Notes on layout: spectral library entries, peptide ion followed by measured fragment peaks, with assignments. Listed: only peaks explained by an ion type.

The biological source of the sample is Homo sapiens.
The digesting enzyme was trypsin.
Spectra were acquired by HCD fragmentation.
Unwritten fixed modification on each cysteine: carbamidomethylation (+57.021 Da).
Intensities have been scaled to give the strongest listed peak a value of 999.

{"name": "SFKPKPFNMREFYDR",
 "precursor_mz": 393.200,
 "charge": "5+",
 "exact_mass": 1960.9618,
 "mz": [112.088,120.081,136.076,157.109,158.093,175.119,207.113,217.134,226.155,235.108,245.129,272.136,273.120,276.171,286.152,288.150,290.146,345.193,354.249,359.170,417.192,443.216,453.210,460.256,508.736,531.235,588.356,600.280,646.313,711.309,775.358,894.431],
 "intensity": [41,595,999,45,105,716,754,64,312,78,31,39,133,54,21,20,915,19,31,29,16,30,195,17,32,17,19,19,41,30,83,64],
 "assignment": ["R-17 immonium","F immonium","Y immonium","y(1)-18","y(1)-17","y(1)","a(2)","internal PF-28","internal KP","b(2)","internal PF","y(2)-18","y(2)-17","internal FK","internal RE","internal MR","y(2)","b(3)-18","internal KPK","internal PFN","internal MRE","y(6)^2+","y(3)","b(4)","y(7)^2+","internal NMRE","b(5)","y(4)","internal PFNMR","y(5)-18","internal PFNMRE","b(14)^2+"]}
Chance of being right: 99%

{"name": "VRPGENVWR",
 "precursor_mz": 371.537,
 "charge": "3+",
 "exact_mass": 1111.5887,
 "mz": [102.055,112.087,120.081,157.108,158.092,159.091,172.589,175.119,239.150,256.176,284.122,311.182,344.171,361.198,382.256,398.164,410.251,440.225,460.269,498.754,507.267,511.298,539.293,557.280,574.308,625.340,636.311,653.335,743.346,760.374],
 "intensity": [112,95,181,73,167,246,48,890,999,378,95,41,190,912,65,84,204,43,252,122,36,219,326,130,126,134,48,349,138,67],
 "assignment": ["E immonium","R-17 immonium","b(2)-17^2+","y(1)-18","y(1)-17","W immonium","y(2)-17^2+","y(1)","b(2)-17","b(2)","internal PGE","internal RPG","y(2)-17","y(2)","a(4)","internal PGEN","b(4)","internal RPGE","y(3)","y(8)-17^2+","y(8)^2+","a(5)","b(5)","y(4)-17","y(4)","a(6)","b(6)-17","b(6)","y(6)-17","y(6)"]}
Chance of being right: 99%